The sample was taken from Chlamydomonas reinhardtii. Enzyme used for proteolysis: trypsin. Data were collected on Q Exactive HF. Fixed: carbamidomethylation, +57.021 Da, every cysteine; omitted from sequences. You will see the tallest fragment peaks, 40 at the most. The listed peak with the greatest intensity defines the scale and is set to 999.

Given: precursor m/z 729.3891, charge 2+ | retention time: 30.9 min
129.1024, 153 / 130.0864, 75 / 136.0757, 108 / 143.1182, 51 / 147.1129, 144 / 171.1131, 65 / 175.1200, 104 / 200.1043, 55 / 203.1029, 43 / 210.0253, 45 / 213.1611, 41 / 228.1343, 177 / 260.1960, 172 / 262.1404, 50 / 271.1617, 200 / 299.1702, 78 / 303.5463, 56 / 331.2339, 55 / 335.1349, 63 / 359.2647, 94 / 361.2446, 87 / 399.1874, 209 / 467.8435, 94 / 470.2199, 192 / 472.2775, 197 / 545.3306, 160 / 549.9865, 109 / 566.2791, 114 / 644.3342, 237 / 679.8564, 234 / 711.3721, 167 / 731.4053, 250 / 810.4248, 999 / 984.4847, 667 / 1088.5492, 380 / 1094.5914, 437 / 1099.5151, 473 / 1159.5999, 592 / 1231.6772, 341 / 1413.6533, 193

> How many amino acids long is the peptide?
14 residues long.

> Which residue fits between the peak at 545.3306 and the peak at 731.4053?
Here the gap is 186.0747, a match for tryptophan (W) with its residue mass of 186.0793.

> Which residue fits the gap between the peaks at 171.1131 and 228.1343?
Spacing 57.0212 -> glycine (G), residue mass 57.0215.

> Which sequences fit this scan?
{"VAGAADNKWADVLK": 0.99}

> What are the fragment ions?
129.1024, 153 [y1-H2O] / 130.0864, 75 [y1-NH3] / 136.0757, 108 [unknown] / 143.1182, 51 [a2] / 147.1129, 144 [y1] / 171.1131, 65 [b2] / 175.1200, 104 [unknown] / 200.1043, 55 [int(AGA)] / 203.1029, 43 [unknown] / 210.0253, 45 [unknown] / 213.1611, 41 [int(VL)] / 228.1343, 177 [b3] / 260.1960, 172 [y2] / 262.1404, 50 [unknown] / 271.1617, 200 [unknown] / 299.1702, 78 [b4] / 303.5463, 56 [unknown] / 331.2339, 55 [unknown] / 335.1349, 63 [unknown] / 359.2647, 94 [y3] / 361.2446, 87 [unknown] / 399.1874, 209 [unknown] / 467.8435, 94 [unknown] / 470.2199, 192 [unknown] / 472.2775, 197 [unknown] / 545.3306, 160 [y5] / 549.9865, 109 [unknown] / 566.2791, 114 [unknown] / 644.3342, 237 [y12++] / 679.8564, 234 [y13++] / 711.3721, 167 [unknown] / 731.4053, 250 [y6] / 810.4248, 999 [unknown] / 984.4847, 667 [b10] / 1088.5492, 380 [unknown] / 1094.5914, 437 [unknown] / 1099.5151, 473 [b11] / 1159.5999, 592 [y10] / 1231.6772, 341 [unknown] / 1413.6533, 193 [unknown]

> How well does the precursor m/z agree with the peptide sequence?
The error is -2.6 ppm relative to the theoretical m/z of 729.3910.

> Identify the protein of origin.
CBS domain-containing protein (CHLRE_12g528000v5, A8J5B8), residues 305 to 318.

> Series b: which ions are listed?
b2, b3, b4, b10 and b11.